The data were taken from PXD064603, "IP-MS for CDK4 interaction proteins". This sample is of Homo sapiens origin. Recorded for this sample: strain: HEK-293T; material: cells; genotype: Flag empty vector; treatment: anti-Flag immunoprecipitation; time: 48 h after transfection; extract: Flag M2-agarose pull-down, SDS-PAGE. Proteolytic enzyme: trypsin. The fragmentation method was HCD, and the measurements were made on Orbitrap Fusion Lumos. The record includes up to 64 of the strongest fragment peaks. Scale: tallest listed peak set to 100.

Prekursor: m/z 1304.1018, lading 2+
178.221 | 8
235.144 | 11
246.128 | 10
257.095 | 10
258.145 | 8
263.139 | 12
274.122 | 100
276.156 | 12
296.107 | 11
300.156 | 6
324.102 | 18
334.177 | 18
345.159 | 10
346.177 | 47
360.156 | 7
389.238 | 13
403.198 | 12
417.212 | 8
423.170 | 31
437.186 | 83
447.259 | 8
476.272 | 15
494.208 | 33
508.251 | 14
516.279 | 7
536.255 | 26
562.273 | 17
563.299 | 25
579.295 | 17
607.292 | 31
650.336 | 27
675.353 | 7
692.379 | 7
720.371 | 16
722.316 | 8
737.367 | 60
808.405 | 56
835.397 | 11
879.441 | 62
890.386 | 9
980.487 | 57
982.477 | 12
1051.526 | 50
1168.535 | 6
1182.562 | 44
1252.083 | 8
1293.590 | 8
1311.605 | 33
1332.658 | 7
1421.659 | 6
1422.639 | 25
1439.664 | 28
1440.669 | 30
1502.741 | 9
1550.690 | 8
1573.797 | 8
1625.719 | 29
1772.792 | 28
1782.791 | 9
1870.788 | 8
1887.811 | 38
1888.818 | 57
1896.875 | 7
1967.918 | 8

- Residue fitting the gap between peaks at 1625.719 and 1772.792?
  That is a gap of 147.073, so it matches phenylalanine (F) (residue mass 147.068).

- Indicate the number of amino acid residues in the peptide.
  23 residues.

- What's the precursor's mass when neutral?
  2606.189 Da. Working: subtract the proton mass 1.00728 from the m/z, then multiply by 2.

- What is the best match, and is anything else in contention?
  LC(+57.02)YVALDFE(+57.02)QEMATAASSSSLEK (90%)

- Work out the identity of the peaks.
  235.144 → int YV-CO
246.128 → a2+
258.145 → y2-H2O+
263.139 → int YV
274.122 → b2+
276.156 → y2+
296.107 → int C(+57.02)Y-CO
300.156 → int ALD
324.102 → int C(+57.02)Y
334.177 → int YVA
389.238 → y3+
423.170 → int C(+57.02)YV
437.186 → b3+
447.259 → int YVAL
476.272 → y4+
494.208 → int C(+57.02)YVA
536.255 → b4+
563.299 → y5+
579.295 → a5+
607.292 → b5+
650.336 → y6+
692.379 → a6+
720.371 → b6+
737.367 → y7+
808.405 → y8+
835.397 → b7+
879.441 → y9+
980.487 → y10+
982.477 → b8+
1051.526 → y11+
1168.535 → b9+
1182.562 → y12+
1293.590 → y13-H2O+
1311.605 → y13+
1421.659 → y14-H2O+
1422.639 → y14-NH3+
1439.664 → y14+
1440.669 → y14+ 13C
1625.719 → y15+
1772.792 → y16+
1782.791 → b15-NH3+
1870.788 → y17-NH3+
1887.811 → y17+
1888.818 → y17+ 13C

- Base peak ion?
  Assignment for m/z 274.122: b2+, i.e. the first 2 residues (LC), charge 1+.